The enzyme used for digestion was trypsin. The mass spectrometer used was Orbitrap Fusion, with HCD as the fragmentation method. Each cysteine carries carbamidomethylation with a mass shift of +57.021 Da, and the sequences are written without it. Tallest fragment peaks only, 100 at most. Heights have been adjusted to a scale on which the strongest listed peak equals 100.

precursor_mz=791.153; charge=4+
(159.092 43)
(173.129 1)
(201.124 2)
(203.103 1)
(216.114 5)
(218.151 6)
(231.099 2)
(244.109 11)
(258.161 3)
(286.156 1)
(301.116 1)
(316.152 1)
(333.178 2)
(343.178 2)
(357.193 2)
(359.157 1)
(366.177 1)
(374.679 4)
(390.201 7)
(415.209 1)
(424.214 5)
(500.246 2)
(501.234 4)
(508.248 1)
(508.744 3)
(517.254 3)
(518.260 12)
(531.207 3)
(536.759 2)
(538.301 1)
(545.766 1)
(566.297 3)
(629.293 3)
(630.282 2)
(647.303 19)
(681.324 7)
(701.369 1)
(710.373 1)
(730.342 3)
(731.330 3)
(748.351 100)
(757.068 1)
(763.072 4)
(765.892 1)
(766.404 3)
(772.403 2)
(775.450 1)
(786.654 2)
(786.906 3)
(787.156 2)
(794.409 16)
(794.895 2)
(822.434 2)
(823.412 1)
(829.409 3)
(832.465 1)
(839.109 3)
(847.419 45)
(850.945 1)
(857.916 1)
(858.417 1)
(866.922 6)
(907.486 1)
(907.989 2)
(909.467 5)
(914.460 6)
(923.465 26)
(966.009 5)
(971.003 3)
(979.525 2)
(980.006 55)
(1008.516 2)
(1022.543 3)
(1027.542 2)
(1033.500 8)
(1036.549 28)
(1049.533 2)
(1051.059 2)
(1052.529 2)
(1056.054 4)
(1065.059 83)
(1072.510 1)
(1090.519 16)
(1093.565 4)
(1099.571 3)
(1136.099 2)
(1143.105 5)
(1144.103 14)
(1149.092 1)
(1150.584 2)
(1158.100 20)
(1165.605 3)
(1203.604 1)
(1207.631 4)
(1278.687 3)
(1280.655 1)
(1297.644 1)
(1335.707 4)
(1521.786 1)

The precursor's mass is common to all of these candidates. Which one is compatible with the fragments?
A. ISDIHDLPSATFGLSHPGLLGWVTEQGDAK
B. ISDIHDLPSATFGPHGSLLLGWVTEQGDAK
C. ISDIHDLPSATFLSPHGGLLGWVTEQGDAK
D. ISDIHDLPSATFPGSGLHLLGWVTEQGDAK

The peptide is ISDIHDLPSATFGPHGSLLLGWVTEQGDAK (B). Matched b and y ions per candidate: 31 for A, 34 for B, 31 for C and 31 for D.

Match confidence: high
Explained peaks: 159.092 = W immonium, 173.129 = a2, 201.124 = b2, 203.103 = internal TE-CO, 216.114 = internal GW-CO, 218.151 = y2, 231.099 = internal TE, 244.109 = internal GW, 258.161 = internal WV-CO, 286.156 = internal WV, 301.116 = internal QGD, 316.152 = b3, 333.178 = y3, 343.178 = internal GWV, 357.193 = internal LGW, 359.157 = internal TEQ, 366.177 = internal DIH, 374.679 = y7^2, 390.201 = y4, 415.209 = y8-H2O^2, 424.214 = y8^2, 500.246 = y5-H2O, 501.234 = y5-NH3, 508.248 = y9-H2O^2, 508.744 = y9-NH3^2, 517.254 = y9^2, 518.260 = y5, 536.759 = y10-H2O^2, 538.301 = a5, 545.766 = y10^2, 566.297 = b5, 629.293 = y6-H2O, 630.282 = y6-NH3, 647.303 = y6, 681.324 = b6, 710.373 = b21^3, 730.342 = y7-H2O, 731.330 = y7-NH3, 748.351 = y7, 772.403 = b22^3, 786.654 = precursor-H2O^4, 786.906 = precursor-NH3^4, 787.156 = precursor-NH3^4 13C, 794.409 = b7, 794.895 = b15^2, 823.412 = b16^2, 829.409 = y8-H2O, 839.109 = b24^3, 847.419 = y8, 857.916 = b17-H2O^2, 858.417 = b17-H2O^2 13C, 866.922 = b17^2, 914.460 = b18-H2O^2, 923.465 = b18^2, 971.003 = b19-H2O^2, 980.006 = b19^2, 1027.542 = b20-H2O^2, 1033.500 = y9, 1036.549 = b20^2, 1049.533 = b10, 1056.054 = b21-H2O^2, 1065.059 = b21^2, 1072.510 = y10-H2O, 1090.519 = y10, 1149.092 = b22-H2O^2, 1150.584 = b11, 1158.100 = b22^2, 1203.604 = y11, 1207.631 = b23^2, 1297.644 = b12